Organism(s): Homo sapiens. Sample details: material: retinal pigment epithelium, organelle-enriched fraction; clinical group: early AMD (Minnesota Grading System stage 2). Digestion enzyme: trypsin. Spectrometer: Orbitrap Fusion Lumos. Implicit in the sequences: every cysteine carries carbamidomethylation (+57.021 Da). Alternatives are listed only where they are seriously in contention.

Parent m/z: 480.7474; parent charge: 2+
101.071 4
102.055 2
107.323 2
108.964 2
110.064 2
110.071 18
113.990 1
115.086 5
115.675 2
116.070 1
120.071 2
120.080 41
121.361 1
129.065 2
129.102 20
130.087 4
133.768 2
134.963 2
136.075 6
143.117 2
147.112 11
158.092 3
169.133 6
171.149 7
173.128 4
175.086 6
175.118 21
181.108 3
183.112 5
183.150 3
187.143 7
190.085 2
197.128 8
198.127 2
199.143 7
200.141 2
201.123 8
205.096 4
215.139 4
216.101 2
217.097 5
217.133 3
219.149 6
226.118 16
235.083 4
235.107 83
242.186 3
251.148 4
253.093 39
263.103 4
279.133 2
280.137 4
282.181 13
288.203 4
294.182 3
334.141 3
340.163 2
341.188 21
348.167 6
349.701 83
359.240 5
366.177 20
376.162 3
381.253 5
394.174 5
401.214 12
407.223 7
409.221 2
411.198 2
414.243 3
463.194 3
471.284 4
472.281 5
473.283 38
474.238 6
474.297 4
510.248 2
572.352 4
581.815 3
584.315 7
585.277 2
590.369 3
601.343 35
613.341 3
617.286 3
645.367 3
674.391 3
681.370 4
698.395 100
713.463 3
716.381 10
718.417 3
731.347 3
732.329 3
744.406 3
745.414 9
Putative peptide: DFPQNAIR
Confidence: secure
Modifications: none; Monoisotopic mass: 959.4825 Da; Error: -2.3 ppm; Neutral mass: 959.480 Da; Order not fixed by the main ion series: D1-F2
Labelled peaks: y6 (698.395) | y6²⁺ (349.701) | a2 (235.107) | F immonium (120.080) | y4 (473.283) | y5 (601.343) | y6-NH3²⁺ (341.188) | y1 (175.118) | int PQ (226.118) | y5-NH3 (584.315) | y3 (359.240) | Q immonium (101.071) | y6-NH3 (681.370) | y2 (288.203) | b2 (263.103) | y1-NH3 (158.092) | int PQNA (411.198) | int PQN (340.163)